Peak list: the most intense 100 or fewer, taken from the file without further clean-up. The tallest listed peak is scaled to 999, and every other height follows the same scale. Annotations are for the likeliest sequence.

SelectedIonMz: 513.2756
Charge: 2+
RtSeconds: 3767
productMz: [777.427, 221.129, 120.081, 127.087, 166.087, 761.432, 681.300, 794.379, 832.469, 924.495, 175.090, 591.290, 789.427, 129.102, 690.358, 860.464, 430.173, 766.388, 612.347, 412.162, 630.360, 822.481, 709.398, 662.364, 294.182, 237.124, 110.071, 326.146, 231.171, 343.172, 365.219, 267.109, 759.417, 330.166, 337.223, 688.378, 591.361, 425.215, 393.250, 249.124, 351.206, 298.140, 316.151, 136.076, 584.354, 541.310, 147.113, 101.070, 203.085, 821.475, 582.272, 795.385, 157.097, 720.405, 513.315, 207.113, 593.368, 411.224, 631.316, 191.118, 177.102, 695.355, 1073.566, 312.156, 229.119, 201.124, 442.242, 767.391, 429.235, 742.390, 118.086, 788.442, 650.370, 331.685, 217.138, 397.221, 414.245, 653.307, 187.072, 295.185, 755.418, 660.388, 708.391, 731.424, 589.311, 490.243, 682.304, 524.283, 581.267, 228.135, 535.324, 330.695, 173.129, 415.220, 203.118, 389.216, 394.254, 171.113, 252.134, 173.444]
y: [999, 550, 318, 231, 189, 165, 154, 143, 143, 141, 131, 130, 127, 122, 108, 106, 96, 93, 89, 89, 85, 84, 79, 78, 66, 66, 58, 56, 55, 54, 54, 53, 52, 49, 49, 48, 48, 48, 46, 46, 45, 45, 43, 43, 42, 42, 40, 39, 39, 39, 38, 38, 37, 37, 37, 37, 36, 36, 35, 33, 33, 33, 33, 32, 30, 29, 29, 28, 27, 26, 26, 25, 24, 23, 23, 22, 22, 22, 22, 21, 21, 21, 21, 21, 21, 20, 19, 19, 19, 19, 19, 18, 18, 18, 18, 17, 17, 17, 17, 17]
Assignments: 166.087 y1 | 237.124 y2 | 591.361 y5 | 720.405 y6 | 777.427 y7 | 389.216 y7++ | 924.495 y8 | 249.124 b2 | 591.290 b5 | 690.358 b6 | 789.427 b7 | 860.464 b8 | 759.417 y7-H2O | 221.129 a2 | 662.364 a6 | 761.432 a7 | 832.469 a8 | 171.113 internal-VA | 187.072 internal-GE | 343.172 internal-GER | 442.242 internal-GERV | 490.243 internal-FGER | 120.081 imm F
Match: TFGERVVAF [very high, 99%]
PTMs: none
Molecular formula: C48H72N12O13
Calculated mass: 1024.5342 Da
Cleavages seen: 8 of 8
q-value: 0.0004
Taxon: Homo sapiens
Observed mass: 1024.537 Da
Stretches of unproven order: none
Further peaks fit a co-eluting peptide: AMLDTVVFK/2 at m/z 512.28, with 147.113 y1 | 203.085 b2 | 294.182 y2 | 393.250 y3 | 593.368 y5 | 631.316 b6 | 708.391 y6 | 821.475 y7

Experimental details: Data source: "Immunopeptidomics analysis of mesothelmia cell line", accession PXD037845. Material from Homo sapiens was analysed. Peptides analyzed as is, no protease digest. Instrument | Orbitrap Fusion.